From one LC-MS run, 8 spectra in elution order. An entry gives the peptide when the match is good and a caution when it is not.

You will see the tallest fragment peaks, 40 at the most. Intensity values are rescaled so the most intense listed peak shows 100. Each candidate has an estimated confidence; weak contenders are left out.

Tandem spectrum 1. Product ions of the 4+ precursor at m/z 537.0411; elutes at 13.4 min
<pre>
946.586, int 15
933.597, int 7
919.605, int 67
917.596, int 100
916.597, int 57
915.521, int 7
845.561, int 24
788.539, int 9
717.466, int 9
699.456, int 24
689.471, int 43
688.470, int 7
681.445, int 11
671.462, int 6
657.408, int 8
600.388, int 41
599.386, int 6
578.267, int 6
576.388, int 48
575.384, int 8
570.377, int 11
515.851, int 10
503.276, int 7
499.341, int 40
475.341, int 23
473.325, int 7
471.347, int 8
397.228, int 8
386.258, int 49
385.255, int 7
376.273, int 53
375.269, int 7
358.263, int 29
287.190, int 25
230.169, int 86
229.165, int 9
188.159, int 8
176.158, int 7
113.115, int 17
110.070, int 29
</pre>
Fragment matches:
y6	578.267
b6(2+)	397.228
immonium H	110.070
whole tag	230.169
Putative peptide: [+229.1629]-VNVHGGAVSLGHPIGMSGAR, about even, 60%

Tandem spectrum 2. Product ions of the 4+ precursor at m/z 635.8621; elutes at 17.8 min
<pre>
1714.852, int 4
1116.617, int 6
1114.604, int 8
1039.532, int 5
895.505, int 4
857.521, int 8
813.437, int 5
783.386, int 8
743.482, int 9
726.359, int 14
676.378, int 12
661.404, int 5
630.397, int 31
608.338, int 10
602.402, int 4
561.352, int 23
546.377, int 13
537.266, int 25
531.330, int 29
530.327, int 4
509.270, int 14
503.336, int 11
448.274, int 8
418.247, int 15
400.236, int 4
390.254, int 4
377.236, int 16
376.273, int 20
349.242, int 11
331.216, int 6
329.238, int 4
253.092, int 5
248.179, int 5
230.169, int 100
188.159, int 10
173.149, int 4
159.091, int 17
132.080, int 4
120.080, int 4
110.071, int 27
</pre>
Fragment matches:
y1 +K[+229.1629]	376.273
y4 +GGA	561.352
y5 +D	676.378
y6 +H	813.437
y8 +PE	1039.532
b1 +[+229.1629]-T	331.216
b2 +S	418.247
b3 +L	531.330
b4 +V	630.397
b5 +L	743.482
b6 +N	857.521
b2-H2O	400.236
a2	390.254
a3	503.336
a4	602.402
int(HD)	253.092
immonium H	110.071
immonium W	159.091
whole tag	230.169
Putative peptide: [+229.1629]-TSLVLNWTK[+229.1629]PEHDGGAK[+229.1629], almost certain, 99%
PTMs: a TMT 6/10/11-plex tag on the N-terminus, a TMT 6/10/11-plex tag on K9 and a TMT 6/10/11-plex tag on K17 | Residues the ladder does not order: W7-K9, P10-E11, G14-A16

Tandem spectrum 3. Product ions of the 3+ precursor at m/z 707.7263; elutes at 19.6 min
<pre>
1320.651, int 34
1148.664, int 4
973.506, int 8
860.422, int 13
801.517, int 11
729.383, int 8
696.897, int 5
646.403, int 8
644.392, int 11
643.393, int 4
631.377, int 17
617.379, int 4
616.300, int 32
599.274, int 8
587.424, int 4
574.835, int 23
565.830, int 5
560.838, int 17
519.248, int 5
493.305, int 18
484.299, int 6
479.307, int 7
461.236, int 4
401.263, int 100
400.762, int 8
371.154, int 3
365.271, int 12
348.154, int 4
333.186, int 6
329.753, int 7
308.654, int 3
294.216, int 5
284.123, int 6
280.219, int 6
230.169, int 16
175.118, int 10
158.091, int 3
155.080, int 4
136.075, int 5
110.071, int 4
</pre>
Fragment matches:
y1 +R	175.118
y3 +SA	333.186
y5 +GE	519.248
y6 +P	616.300
y6(2+)	308.654
y7 +L	729.383
y8 +M	860.422
y9 +L	973.506
y12 +PSY	1320.651
b1 +[+229.1629]-K[+229.1629]	587.424
b1(2+)	294.216
b3 +VD	801.517
b3(2+)	401.263
b5(2+) +PS	493.305
b6 +Y	1148.664
b6(2+)	574.835
b7(2+) +L	631.377
b8(2+) +M	696.897
y1-NH3	158.091
y6-NH3	599.274
b5-H2O(2+)	484.299
b6-H2O(2+)	565.830
int(PG)	155.080
int(PGE)	284.123
int(PSY)	348.154
int(PGES)	371.154
int(PSYL)	461.236
immonium Y	136.075
whole tag	230.169
Putative peptide: [+229.1629]-K[+229.1629]VDPSYLMLPGESAR, almost certain, 99%
PTMs: a TMT 6/10/11-plex tag on the N-terminus and a TMT 6/10/11-plex tag on K1 | Residues the ladder does not order: V2-D3, P4-S5, G11-E12, S13-A14

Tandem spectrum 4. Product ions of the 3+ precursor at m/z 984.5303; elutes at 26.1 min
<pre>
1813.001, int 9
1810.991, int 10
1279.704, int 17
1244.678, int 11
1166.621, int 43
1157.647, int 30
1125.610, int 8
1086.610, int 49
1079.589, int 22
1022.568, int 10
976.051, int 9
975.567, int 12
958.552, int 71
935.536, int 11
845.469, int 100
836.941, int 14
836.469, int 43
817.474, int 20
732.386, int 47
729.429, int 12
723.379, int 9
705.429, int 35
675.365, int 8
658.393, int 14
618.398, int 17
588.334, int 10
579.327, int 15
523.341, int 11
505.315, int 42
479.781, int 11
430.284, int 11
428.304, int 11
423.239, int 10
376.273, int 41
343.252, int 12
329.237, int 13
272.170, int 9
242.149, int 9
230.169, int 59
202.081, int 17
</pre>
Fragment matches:
y1 +K[+229.1629]	376.273
y2 +E	505.315
y3 +I	618.398
y4 +S	705.429
y5 +M	836.469
y6 +V	935.536
y7 +S	1022.568
y8 +G	1079.589
y9 +S	1166.621
y10 +I	1279.704
b1 +[+229.1629]-V	329.237
b2 +V	428.304
b3 +C[+57.0215]	588.334
b4 +S	675.365
b5 +G	732.386
b6 +L	845.469
b7 +L	958.552
b8 +Q	1086.610
b9 +A	1157.647
b10 +S	1244.678
a6	817.474
int(SN)	202.081
int(LQ)	242.149
whole tag	230.169
Putative peptide: [+229.1629]-VVC[+57.0215]SGLLQASNSNLISGSVMSIEK[+229.1629], almost certain, 99%
PTMs: a TMT 6/10/11-plex tag on the N-terminus, carbamidomethylation on C3 and a TMT 6/10/11-plex tag on K24 | Residues the ladder does not order: N11-L14

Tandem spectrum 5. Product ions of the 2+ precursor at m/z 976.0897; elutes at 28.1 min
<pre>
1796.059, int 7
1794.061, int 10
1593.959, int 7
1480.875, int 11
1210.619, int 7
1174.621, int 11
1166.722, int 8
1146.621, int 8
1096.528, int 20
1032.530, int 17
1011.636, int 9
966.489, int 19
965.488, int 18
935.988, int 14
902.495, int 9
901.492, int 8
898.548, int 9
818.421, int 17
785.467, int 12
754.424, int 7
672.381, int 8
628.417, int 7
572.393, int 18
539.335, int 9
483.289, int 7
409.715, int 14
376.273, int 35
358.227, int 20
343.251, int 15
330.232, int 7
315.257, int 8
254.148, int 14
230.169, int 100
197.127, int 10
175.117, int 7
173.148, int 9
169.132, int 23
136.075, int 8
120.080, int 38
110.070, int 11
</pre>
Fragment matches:
y1 +R	175.117
y11	1166.722
y15	1480.875
y16 +L	1593.959
b1 +[+229.1629]-Q	358.227
b5	672.381
b6 +L	785.467
b7 +L	898.548
b8 +L	1011.636
a1	330.232
whole tag	230.169
Putative peptide: [+229.1629]-QLGSGLLLVTGPLALNR, highly likely, 90%
PTMs: a TMT 6/10/11-plex tag on the N-terminus | Residues the ladder does not order: G3-G5, V9-N16

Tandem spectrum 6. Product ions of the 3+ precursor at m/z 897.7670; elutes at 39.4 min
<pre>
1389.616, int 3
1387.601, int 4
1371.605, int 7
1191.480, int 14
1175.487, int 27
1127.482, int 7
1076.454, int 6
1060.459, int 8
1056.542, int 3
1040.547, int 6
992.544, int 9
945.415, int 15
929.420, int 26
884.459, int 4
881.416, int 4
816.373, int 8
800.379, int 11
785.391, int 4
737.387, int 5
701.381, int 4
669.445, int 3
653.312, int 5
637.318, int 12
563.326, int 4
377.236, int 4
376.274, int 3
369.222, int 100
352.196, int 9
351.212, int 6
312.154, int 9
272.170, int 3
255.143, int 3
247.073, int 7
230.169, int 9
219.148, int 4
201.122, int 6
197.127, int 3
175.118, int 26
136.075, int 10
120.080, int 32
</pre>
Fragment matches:
y1 +R	175.118
y2 +P	272.170
y3 +P	369.222
y7	785.391
y8 +V	884.459
y10 +GV	1040.547
b1 +[+229.1629]-F	377.236
b3 +M[+15.9949]E	653.312
b4 +Y	816.373
b5 +E	945.415
b6 +M	1076.454
b7 +D	1191.480
y2-NH3	255.143
y3-H2O	351.212
y3-NH3	352.196
b5-CH4SO	881.416
b7-CH4SO	1127.482
b9-H2O	1387.601
int(MD)	247.073
immonium F	120.080
immonium Y	136.075
whole tag	230.169
Putative peptide: [+229.1629]-FM[+15.9949]EYEMDLTFVGVVGMLDPPR, about even, 50%; [+229.1629]-FMEYEM[+15.9949]DLTFVGVVGMLDPPR, about even, 45%
The site of the modification is ambiguous.

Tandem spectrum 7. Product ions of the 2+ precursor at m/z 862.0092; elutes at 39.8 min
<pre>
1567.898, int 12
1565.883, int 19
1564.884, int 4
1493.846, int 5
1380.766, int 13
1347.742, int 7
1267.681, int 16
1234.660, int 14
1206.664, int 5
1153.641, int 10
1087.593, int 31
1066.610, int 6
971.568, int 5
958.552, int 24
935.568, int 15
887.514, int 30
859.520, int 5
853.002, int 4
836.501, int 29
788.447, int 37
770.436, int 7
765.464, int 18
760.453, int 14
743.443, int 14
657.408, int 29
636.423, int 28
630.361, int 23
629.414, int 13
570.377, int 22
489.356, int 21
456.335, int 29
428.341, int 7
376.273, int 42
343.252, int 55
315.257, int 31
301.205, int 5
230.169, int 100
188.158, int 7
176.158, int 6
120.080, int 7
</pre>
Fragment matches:
y1 +K[+229.1629]	376.273
y2 +L	489.356
y3 +F	636.423
y4 +E	765.464
y5 +A	836.501
y6 +V	935.568
y7 +M	1066.610
y8 +S	1153.641
y9 +N	1267.681
y10 +I	1380.766
b1 +[+229.1629]-L	343.252
b2 +I	456.335
b3 +N	570.377
b4 +S	657.408
b5 +M	788.447
b6 +V	887.514
b7 +A	958.552
b8 +E	1087.593
b9 +F	1234.660
b10 +L	1347.742
b5-H2O	770.436
a1	315.257
a2	428.341
a4	629.414
a5	760.453
a6	859.520
a9	1206.664
parent-H2O(2+)	853.002
immonium F	120.080
whole tag	230.169
Putative peptide: [+229.1629]-LINSMVAEFLK[+229.1629], almost certain, 99%
PTMs: a TMT 6/10/11-plex tag on the N-terminus and a TMT 6/10/11-plex tag on K11 | Residues the ladder does not order: none

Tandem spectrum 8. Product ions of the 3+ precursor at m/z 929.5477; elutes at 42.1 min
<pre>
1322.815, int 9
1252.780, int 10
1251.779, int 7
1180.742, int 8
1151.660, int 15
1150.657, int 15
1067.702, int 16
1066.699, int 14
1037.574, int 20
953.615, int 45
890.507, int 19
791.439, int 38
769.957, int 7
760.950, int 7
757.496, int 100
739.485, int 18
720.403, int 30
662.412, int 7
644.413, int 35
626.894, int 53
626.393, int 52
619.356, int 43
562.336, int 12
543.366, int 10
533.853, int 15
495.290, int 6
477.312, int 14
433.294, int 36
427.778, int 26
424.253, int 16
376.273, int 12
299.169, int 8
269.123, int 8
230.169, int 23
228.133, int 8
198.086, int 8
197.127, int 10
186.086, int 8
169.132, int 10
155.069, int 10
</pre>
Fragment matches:
y1 +K[+229.1629]	376.273
y2 +G	433.294
y3 +E	562.336
y4 +G	619.356
y5 +T	720.403
y6 +A	791.439
y7 +V	890.507
y8 +F	1037.574
y9 +I	1150.657
b3 +[+229.1629]-VTL	543.366
b4 +T	644.413
b5 +L	757.496
b7 +PV	953.615
b8 +L	1066.699
b9 +N	1180.742
b10 +A	1251.779
b11 +A	1322.815
b5-H2O	739.485
int(PV-CO)	169.132
int(NA)	186.086
int(PV)	197.127
int(LN)	228.133
int(LNA)	299.169
int(PVLN)	424.253
int(PVLNA)	495.290
whole tag	230.169
b8 M+1	1067.702
y9 M+1	1151.660
b10 M+1	1252.780
Putative peptide: [+229.1629]-VTLTLPVLNAAQSVIFVATGEGK[+229.1629], almost certain, 99%
PTMs: a TMT 6/10/11-plex tag on the N-terminus and a TMT 6/10/11-plex tag on K23 | Residues the ladder does not order: V1-L3, P6-V7, Q12-V14

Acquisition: Digestion enzyme: trypsin. Ion dissociation was performed by HCD.